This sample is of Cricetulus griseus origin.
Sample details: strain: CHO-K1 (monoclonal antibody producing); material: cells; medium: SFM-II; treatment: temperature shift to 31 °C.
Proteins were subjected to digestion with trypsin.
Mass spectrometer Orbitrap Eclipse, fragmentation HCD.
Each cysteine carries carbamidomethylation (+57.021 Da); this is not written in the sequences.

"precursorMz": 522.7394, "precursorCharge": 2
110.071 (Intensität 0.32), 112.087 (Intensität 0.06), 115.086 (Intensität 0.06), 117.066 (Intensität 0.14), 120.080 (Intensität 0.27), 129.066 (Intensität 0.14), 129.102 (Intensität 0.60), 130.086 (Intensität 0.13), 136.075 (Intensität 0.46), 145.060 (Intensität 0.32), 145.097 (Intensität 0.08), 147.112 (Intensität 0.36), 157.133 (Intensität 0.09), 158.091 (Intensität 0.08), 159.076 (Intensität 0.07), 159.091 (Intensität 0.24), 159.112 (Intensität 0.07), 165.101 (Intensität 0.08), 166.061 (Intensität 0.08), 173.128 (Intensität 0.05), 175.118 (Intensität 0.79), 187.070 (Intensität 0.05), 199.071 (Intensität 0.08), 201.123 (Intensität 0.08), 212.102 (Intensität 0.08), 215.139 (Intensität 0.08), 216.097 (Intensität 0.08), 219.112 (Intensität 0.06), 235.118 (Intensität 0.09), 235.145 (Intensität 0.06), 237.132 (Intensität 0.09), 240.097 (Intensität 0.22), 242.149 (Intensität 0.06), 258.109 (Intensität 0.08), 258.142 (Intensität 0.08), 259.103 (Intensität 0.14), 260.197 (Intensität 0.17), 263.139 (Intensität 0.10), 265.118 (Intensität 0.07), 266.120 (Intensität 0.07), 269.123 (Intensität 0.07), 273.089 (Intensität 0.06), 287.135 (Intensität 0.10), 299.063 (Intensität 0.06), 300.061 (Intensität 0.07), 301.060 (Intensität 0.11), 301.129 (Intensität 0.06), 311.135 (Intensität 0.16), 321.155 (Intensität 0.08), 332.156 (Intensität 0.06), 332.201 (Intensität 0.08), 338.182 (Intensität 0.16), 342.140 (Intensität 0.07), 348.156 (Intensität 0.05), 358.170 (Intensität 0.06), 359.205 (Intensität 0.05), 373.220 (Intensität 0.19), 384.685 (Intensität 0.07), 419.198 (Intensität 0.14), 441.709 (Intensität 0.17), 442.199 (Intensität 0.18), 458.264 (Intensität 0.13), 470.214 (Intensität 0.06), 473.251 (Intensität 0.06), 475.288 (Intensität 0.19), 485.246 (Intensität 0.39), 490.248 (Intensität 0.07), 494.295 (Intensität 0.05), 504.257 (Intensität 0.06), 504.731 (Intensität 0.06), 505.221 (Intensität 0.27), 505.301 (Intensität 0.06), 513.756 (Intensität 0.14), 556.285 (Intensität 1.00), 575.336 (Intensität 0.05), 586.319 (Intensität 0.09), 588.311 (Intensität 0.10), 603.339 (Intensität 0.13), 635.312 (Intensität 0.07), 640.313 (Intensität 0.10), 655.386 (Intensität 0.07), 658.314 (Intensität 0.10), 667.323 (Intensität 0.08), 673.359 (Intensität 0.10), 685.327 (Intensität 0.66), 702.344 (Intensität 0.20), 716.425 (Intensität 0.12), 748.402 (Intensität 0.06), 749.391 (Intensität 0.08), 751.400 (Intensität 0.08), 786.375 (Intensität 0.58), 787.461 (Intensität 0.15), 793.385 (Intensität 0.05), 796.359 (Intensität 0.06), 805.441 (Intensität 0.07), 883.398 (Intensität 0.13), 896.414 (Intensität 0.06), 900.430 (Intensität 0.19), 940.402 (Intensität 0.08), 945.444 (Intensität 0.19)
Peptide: SGNTEAFYR (firm, 99%)
Molecular formula: C45H65N13O16; Backbone bonds with an ion: 7 of 8; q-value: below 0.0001
Labelled peaks:
- 175.118: y1+
- 338.182: y2+
- 485.246: y3+
- 556.285: y4+
- 685.327: y5+
- 786.375: y6+
- 145.060: b2+
- 259.103: b3+
- 158.091: y1-NH3+
- 321.155: y2-NH3+
- 667.323: y5-H2O+
- 384.685: y6-H2O++
- 883.398: y7-NH3+
- 441.709: y7-H2O++
- 442.199: y7-NH3++
- 470.214: y8-H2O++
- 342.140: b4-H2O+
- 117.066: a2+
- 216.097: internal NT
- 219.112: internal AF
- 348.156: internal EAF
- 112.087: imm. R-NH3
- 120.080: imm. F
- 136.075: imm. Y